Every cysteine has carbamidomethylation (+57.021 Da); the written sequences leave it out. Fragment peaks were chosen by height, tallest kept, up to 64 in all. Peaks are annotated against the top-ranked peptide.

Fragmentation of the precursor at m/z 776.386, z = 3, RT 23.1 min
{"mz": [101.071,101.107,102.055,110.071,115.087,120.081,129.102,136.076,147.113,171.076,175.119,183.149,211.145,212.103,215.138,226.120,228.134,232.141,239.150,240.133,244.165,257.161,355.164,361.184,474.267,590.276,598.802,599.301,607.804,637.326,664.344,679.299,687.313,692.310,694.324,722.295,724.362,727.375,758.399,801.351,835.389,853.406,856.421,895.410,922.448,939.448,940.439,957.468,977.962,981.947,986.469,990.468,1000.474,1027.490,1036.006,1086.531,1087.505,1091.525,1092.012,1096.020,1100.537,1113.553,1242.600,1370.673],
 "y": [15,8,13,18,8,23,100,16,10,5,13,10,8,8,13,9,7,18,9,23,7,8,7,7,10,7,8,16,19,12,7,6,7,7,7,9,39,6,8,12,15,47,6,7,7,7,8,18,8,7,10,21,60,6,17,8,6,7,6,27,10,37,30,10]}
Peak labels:
Q immonium: 101.071
a1+: 101.107
E immonium: 102.055
b2-H2O++: 120.081
Y immonium: 136.076
y1+: 175.119
internal QV: 228.134
y2+: 232.141
b2-H2O+: 239.150
b2-NH3+: 240.133
b2+: 257.161
y3+: 361.184
y4+: 474.267
b10-H2O++: 598.802
b10++: 607.804
y5+: 637.326
b11++: 664.344
y6+: 724.362
b6+: 727.375
y7-H2O+: 835.389
y7+: 853.406
y14-NH3++: 856.421
y15++: 922.448
b8-H2O+: 939.448
b8-NH3+: 940.439
b8+: 957.468
y16-NH3++: 977.962
y16++: 986.469
y8+: 1000.474
y17-NH3++: 1027.490
y17++: 1036.006
y18-NH3++: 1091.525
y9+: 1113.553
y10+: 1242.600
Best hit: KQVQDQTEKELFESYIEGR
Certainty: high
PTMs: none; Molecular formula: C101H159N27O36; Share of listed intensity explained: 59%; Bonds covered: 15 of 18; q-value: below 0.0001; From protein: Prothrombin (F2, P00735); Protein positions: 348-366; Taxon: Bos taurus

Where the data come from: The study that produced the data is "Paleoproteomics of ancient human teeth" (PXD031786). Source species: Homo sapiens. Experimental condition: material: ancient tooth. Digestion: trypsin. Which instrument? Orbitrap Exploris 480.